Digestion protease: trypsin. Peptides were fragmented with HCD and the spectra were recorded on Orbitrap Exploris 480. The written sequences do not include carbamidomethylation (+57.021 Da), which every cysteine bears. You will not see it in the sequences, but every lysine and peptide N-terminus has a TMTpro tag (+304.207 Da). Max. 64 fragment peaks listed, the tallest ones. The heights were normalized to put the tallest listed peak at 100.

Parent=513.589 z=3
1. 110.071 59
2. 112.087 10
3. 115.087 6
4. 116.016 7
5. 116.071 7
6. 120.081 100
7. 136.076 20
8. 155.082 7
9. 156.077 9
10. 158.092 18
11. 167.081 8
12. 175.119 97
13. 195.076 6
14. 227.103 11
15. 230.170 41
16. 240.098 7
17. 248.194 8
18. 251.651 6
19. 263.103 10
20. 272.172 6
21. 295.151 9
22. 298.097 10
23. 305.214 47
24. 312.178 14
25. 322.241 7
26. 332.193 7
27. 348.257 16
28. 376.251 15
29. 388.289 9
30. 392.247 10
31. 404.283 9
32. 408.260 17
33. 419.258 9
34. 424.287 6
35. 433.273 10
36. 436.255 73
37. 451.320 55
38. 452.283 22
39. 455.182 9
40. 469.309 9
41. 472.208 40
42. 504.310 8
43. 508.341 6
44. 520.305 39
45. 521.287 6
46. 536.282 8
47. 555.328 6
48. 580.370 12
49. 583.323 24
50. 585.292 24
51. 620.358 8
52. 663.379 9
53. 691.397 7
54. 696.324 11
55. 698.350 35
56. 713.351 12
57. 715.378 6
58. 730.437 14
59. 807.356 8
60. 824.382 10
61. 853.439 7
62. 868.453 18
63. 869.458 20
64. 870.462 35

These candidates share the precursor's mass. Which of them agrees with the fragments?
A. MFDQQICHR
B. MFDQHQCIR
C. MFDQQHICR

A fits best. Matching b and y ions: 8 for A, 5 for B and 6 for C.

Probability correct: 99%
Fragment assignments:
| m/z | ion |
|---|---|
| 110.071 | immonium H |
| 112.087 | immonium R-NH3 |
| 120.081 | immonium F |
| 158.092 | y(1)-NH3 |
| 175.119 | y(1) |
| 263.103 | FD internal |
| 295.151 | y(2)-NH3 |
| 298.097 | CH internal |
| 305.214 | cleaved tag |
| 312.178 | y(2) |
| 408.260 | a(1) |
| 436.255 | b(1) |
| 455.182 | y(3)-NH3 |
| 472.208 | y(3) |
| 555.328 | a(2) |
| 583.323 | b(2) |
| 585.292 | y(4) |
| 696.324 | y(5)-NH3 |
| 698.350 | b(3) |
| 713.351 | y(5) |
| 824.382 | y(6)-NH3 |